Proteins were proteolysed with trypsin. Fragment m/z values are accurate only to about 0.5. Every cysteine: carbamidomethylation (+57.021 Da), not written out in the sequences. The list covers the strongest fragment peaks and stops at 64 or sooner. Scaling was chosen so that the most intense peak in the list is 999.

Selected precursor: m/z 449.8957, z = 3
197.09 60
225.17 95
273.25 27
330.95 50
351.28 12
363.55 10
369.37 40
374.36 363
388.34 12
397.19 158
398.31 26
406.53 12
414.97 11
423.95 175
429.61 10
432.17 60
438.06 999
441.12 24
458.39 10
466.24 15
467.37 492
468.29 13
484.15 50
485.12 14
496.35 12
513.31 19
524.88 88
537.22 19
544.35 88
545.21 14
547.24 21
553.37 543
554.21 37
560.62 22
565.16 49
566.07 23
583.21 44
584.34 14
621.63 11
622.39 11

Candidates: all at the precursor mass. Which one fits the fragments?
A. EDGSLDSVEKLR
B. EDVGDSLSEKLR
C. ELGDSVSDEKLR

Answer C: ELGDSVSDEKLR. Tally of matched b and y ions: 3 for A, 2 for B and 9 for C.

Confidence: firm
Fragment matches: 225.17 = b2-H2O; 273.25 = y4++; 374.36 = y6++; 397.19 = b4-H2O; 423.95 = y7++; 467.37 = y8++; 484.15 = b5-H2O; 485.12 = b5-H2O M+1; 524.88 = y9++; 544.35 = y10-H2O++; 553.37 = y10++; 583.21 = b6-H2O; 584.34 = b6-H2O M+1